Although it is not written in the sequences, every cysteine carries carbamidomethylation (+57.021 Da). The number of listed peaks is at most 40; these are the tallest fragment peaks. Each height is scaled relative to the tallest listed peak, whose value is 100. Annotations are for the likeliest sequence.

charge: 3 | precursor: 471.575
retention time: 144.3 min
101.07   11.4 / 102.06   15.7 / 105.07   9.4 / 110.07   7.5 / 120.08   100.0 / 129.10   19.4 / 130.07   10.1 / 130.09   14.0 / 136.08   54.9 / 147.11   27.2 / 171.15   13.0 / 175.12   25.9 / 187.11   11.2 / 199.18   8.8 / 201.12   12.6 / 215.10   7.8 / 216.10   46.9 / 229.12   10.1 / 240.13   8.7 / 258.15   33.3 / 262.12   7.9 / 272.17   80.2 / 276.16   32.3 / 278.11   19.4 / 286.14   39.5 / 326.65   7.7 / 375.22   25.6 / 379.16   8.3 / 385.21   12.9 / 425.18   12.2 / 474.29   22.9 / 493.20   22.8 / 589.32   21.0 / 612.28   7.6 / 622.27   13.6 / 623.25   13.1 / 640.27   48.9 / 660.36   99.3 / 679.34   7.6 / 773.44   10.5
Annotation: 147.11 (y1), 276.16 (y2), 375.22 (y3), 474.29 (y4), 589.32 (y5), 660.36 (y6), 773.44 (y7), 216.10 (b2), 379.16 (b3), 493.20 (b4), 640.27 (b5), 129.10 (y1-H2O), 130.09 (y1-NH3), 258.15 (y2-H2O), 622.27 (b5-H2O), 623.25 (b5-NH3), 612.28 (a5), 187.11 (int DV-CO), 201.12 (int VE-CO), 215.10 (int DV), 229.12 (int VE), 262.12 (int NF), 278.11 (int YN), 286.14 (int ADV), 385.21 (int ADVV), 425.18 (int YNF), 101.07 (imm(Q)), 102.06 (imm(E)), 120.08 (imm(F)), 136.08 (imm(Y))
Ranking:
* SQYNFIADVVEK	0.99
PTMs: none
Elemental formula: C64H97N15O21
Theoretical neutral mass: 1411.6983 Da
Matched intensity: 81%
Cleavages seen: 10 of 11
Protein: Serine protease HTRA2, mitochondrial (HTRA2, O43464)
Residues: 145-156
Organism: Homo sapiens
Residues whose order the peaks leave open: S1-Q2

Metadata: Source organism: Homo sapiens. Experimental condition: material: colorectal tissue, microdissected cells (FFPE); clinical group: adenoma. The sample was digested using trypsin. MS2 fragmentation method: HCD.